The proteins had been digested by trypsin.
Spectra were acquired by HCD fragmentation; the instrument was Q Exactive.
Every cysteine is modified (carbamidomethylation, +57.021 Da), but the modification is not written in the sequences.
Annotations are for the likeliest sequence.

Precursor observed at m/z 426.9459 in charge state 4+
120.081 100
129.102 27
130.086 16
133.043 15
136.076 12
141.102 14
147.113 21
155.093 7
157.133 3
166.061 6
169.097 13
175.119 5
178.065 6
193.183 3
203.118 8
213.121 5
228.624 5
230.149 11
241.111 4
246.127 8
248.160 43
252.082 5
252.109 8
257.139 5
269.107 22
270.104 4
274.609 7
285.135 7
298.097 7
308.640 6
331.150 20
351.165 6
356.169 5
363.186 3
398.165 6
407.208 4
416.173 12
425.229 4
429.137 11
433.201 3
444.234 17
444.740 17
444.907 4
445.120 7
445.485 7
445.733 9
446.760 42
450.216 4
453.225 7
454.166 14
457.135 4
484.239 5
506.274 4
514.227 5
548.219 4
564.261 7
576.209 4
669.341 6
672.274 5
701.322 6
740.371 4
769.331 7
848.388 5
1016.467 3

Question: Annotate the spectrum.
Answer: 147.113 = y(1) +K | 248.160 = y(2) +T | 363.186 = y(3) +D | 450.216 = y(4) +S | 564.261 = y(5) +N | 701.322 = y(6) +H | 351.165 = y(6)++ | 848.388 = y(7) +F | 1016.467 = y(9) +PA | 416.173 = b(3) +FMH | 576.209 = b(4) +C | 129.102 = y(1)-H2O | 130.086 = y(1)-NH3 | 230.149 = y(2)-H2O | 433.201 = y(4)-NH3 | 398.165 = b(3)-H2O | 356.169 = internal AFH | 429.137 = internal MHC | 453.225 = internal PAFH | 454.166 = internal HNSD | 120.081 = imm F | 133.043 = imm C(cam)

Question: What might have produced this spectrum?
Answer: FMHCLPAFHNSDTK, probability 0.99

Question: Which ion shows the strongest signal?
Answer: That's imm F at m/z 120.081, in other words the immonium ion of phenylalanine.

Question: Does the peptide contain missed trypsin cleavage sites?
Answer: The peptide contains none.